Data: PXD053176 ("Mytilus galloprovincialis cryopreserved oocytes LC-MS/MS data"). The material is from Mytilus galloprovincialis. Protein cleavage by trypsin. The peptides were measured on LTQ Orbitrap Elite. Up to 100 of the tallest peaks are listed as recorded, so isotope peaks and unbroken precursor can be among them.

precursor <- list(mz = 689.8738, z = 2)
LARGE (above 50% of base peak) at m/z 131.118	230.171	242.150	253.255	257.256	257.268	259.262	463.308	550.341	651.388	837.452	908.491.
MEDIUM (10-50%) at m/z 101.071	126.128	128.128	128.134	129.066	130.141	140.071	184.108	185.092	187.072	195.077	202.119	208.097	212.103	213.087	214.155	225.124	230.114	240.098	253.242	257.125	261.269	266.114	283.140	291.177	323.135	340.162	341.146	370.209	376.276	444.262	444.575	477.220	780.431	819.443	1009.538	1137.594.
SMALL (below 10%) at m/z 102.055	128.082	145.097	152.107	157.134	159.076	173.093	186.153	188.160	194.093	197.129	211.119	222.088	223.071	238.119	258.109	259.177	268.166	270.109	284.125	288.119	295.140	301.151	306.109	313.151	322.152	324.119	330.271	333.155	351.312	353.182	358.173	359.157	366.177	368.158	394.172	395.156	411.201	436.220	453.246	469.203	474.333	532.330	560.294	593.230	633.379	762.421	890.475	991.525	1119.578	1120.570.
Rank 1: LQQTAGETSSK[+229.1629]
Est. probability: 0.99
Modifications: a TMT 6/10/11-plex tag on K11 | Error: +2.0 ppm | Intensity explained: 60% | Bond coverage: 9 of 10 | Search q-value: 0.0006 | Source protein: Endoplasmic reticulum transmembrane protein (MGAL_10B048611, A0A8B6F1A7) | Residues: 223-233 | Taxon: Mytilus galloprovincialis | Order not fixed by the main ion series: L1-Q2
Peak assignments: {"376.276": "y1", "463.308": "y2", "550.341": "y3", "651.388": "y4", "780.431": "y5", "837.452": "y6", "908.491": "y7", "1009.538": "y8", "1137.594": "y9", "242.150": "b2", "370.209": "b3", "532.330": "y3-H2O", "633.379": "y4-H2O", "762.421": "y5-H2O", "819.443": "y6-H2O", "890.475": "y7-H2O", "991.525": "y8-H2O", "1119.578": "y9-H2O", "1120.570": "y9-NH3", "560.294": "y9-H2O++", "225.124": "b2-NH3", "353.182": "b3-NH3", "453.246": "b4-H2O", "214.155": "a2", "129.066": "AG internal", "145.097": "TA-CO internal", "159.076": "GE-CO internal", "173.093": "TA internal", "187.072": "GE internal", "202.119": "QT-CO internal", "212.103": "QT-H2O internal", "230.114": "QT internal", "240.098": "AGE-H2O internal", "257.125": "QQ internal", "258.109": "AGE internal", "270.109": "GET-H2O internal", "283.140": "QTA-H2O internal", "288.119": "GET internal", "301.151": "QTA internal", "340.162": "QQT-H2O internal", "358.173": "QQT internal", "359.157": "TAGE internal", "101.071": "Q immonium", "102.055": "E immonium", "230.171": "tag ion", "126.128": "reporter", "128.128": "reporter", "128.134": "reporter", "130.141": "reporter"}